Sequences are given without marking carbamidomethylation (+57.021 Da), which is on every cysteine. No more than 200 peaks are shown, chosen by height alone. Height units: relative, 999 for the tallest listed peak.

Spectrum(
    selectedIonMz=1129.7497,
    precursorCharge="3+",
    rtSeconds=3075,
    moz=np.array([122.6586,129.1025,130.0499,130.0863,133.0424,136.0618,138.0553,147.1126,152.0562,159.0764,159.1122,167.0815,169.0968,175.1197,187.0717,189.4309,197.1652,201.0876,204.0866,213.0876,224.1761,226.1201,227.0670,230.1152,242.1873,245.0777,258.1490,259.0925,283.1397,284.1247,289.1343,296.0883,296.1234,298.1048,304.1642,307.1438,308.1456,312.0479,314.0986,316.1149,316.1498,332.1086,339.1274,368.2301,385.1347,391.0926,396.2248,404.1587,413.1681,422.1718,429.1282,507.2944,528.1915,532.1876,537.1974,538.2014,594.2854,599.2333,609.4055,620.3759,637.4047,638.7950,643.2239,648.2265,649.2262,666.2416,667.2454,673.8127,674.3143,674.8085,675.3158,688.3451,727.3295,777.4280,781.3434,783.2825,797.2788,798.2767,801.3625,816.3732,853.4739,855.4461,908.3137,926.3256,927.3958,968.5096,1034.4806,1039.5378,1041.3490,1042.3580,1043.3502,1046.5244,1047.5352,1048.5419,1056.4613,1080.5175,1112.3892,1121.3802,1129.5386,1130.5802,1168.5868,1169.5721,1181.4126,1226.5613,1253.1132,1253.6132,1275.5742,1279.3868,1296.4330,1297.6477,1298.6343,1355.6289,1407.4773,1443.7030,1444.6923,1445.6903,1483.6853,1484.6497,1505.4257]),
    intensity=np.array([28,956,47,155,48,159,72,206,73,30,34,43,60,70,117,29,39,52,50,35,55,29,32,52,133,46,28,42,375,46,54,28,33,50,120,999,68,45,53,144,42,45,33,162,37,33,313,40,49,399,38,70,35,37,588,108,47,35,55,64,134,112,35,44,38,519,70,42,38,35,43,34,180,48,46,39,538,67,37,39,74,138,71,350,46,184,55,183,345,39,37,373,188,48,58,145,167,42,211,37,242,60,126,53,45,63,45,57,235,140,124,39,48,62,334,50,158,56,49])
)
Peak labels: [(147.1126, "y1"), (307.1438, "y2"), (422.1718, "y3"), (537.1974, "y4"), (666.2416, "y5"), (797.2788, "y6"), (926.3256, "y7"), (1041.3490, "y8"), (1112.3892, "y9"), (1279.3868, "y10"), (242.1873, "b2"), (637.4047, "b6"), (853.4739, "b8"), (968.5096, "b9"), (1039.5378, "b10"), (1168.5868, "b11"), (1483.6853, "b14"), (129.1025, "y1-18"), (130.0863, "y1-17"), (289.1343, "y2-18"), (404.1587, "y3-18"), (648.2265, "y5-18"), (908.3137, "y7-18"), (1181.4126, "y10-98"), (1296.4330, "y11-98"), (1505.4257, "y12-18"), (224.1761, "b2-18"), (507.2944, "b5-17"), (620.3759, "b6-17"), (609.4055, "a6"), (159.0764, "int. DA-28"), (169.0968, "int. PA"), (187.0717, "int. DA"), (201.0876, "int. AE"), (227.0670, "int. ED-18"), (245.0777, "int. ED"), (259.0925, "int. EE"), (283.1397, "int. PAN"), (298.1048, "int. EDA-18"), (314.0986, "int. SED-18"), (316.1149, "int. EDA"), (332.1086, "int. SED"), (391.0926, "int. DDC"), (396.2248, "int. LPAN"), (133.0424, "immonium C(cam)"), (308.1456, "y2+i"), (538.2014, "y4+i"), (649.2262, "y5-18+i"), (667.2454, "y5+i"), (798.2767, "y6+i"), (1042.3580, "y8+i")]
Best candidate: KLPANISEDAEEGEVS(ph)DEDS(ph)ADEMEDDCK, 0.99
PTMs: phosphorylation on S16 and phosphorylation on S20; Calculated mass: 3386.2252 Da; Error: +0.6 ppm; Matched intensity: 65%; Protein: 1-phosphatidylinositol 4,5-bisphosphate phosphodiesterase eta-2 (Plch2, A2AP18); Position in protein: 546-574; Order taken from the database: K1-L2, P3-I6, S7-E8, E12-E14, V15-D19

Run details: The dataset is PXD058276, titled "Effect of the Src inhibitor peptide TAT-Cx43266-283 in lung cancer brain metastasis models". The sample originates from Mus musculus. The study tests whether the Src inhibitor peptide TAT-Cx43266-283 acts against lung cancer brain metastasis, using cancer stem cells from the murine LLC lung cancer line in vitro and as intracranial implants in immunocompetent mice. Phosphoproteomics of cells or brain tumour tissue was used to find signalling pathways changed by the peptide. Lysis in 8 M urea/HEPES with phosphatase inhibitors, reduction with DTT, alkylation with iodoacetamide, immobilized trypsin digestion, AssayMAP Bravo desalting and TiO2 phosphopeptide enrichment; LC-MS/MS on a Q Exactive. Experimental condition: extract: phosphopeptides (titanium dioxide enrichment). The sample was digested using trypsin. Measured on Q Exactive.